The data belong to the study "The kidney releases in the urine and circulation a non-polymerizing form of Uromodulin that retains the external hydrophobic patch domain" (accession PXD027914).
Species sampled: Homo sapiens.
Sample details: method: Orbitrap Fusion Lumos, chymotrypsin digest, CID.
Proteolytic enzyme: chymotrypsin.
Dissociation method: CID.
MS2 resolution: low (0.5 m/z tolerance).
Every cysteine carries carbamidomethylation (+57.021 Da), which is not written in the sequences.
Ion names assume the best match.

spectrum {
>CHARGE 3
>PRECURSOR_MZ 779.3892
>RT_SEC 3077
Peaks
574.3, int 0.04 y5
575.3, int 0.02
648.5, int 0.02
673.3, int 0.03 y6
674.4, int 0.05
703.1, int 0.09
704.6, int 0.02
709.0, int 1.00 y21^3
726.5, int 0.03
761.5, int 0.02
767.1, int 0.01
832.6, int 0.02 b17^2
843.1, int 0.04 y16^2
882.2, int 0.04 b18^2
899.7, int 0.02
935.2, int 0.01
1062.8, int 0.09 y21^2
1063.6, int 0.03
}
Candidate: LVPGTALPHEGSM(ox)NSGVVPACAR
Estimated probability: 85%
Mods: oxidation on M13
Chemical formula: C98H162N30O32S2
Monoisotopic mass: 2335.1413 Da
Precursor error: +1.9 ppm
Backbone bonds with an ion: 4 of 22
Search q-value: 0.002
Protein: Monocyte differentiation antigen CD14 (CD14, P08571)
Taxon: Homo sapiens
Measured neutral mass: 2335.146 Da
Specificity: one end was not made by the enzyme